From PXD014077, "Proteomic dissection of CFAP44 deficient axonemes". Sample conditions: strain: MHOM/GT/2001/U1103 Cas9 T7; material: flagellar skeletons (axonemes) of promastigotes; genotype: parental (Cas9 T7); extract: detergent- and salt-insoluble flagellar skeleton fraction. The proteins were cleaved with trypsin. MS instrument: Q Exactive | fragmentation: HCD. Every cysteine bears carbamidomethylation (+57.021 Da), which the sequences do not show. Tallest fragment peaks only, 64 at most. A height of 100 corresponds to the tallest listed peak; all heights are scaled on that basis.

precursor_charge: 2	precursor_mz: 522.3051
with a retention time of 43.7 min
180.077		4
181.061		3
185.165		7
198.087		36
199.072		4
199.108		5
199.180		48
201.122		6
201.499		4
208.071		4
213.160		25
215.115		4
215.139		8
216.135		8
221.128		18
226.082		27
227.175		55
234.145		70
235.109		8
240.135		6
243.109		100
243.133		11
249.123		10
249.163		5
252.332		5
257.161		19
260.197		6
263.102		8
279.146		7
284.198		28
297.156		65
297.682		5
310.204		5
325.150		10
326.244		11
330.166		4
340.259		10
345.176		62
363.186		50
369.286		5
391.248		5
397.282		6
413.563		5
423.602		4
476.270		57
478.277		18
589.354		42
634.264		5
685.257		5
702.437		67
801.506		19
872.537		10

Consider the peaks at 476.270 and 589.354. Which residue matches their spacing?
The two peaks differ by 113.084; this matches leucine or isoleucine (L/I), residue mass 113.084.

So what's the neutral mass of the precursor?
1042.596 Da, i.e. (m/z − 1.00728) × 2.

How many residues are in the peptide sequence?
It contains 10 residues.

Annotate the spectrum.
| m/z | ion |
|---|---|
| 234.145 | y(2) +SK |
| 363.186 | y(3) +E |
| 476.270 | y(4) +I |
| 589.354 | y(5) +L |
| 702.437 | y(6) +L |
| 801.506 | y(7) +V |
| 872.537 | y(8) +A |
| 243.109 | b(3) +GNA |
| 216.135 | y(2)-18 |
| 345.176 | y(3)-18 |
| 226.082 | b(3)-17 |
| 325.150 | b(4)-17 |
| 215.115 | a(3) |
| 185.165 | VL-28 internal |
| 199.180 | LL-28 internal |
| 213.160 | VL internal |
| 215.139 | IE-28 internal |
| 227.175 | LL internal |
| 243.133 | IE internal |
| 284.198 | AVL internal |
| 326.244 | VLL internal |
| 330.166 | IES internal |
| 340.259 | LLI internal |
| 397.282 | AVLL internal |

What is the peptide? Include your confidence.
GNAVLLIESK
Reliability: 0.90

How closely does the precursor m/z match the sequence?
Calculation gives m/z 522.3084, hence an error of -6.3 ppm.

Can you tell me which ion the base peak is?
Identity of m/z 243.109: b(3) - the first 3 residues (GNA), charge 1+.

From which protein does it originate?
C2 domain-containing protein (LMXM_14_1440, E9APZ2), residues 365 to 374.

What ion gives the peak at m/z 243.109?
Identity of m/z 243.109: b(3) - the first 3 residues (GNA), charge 1+.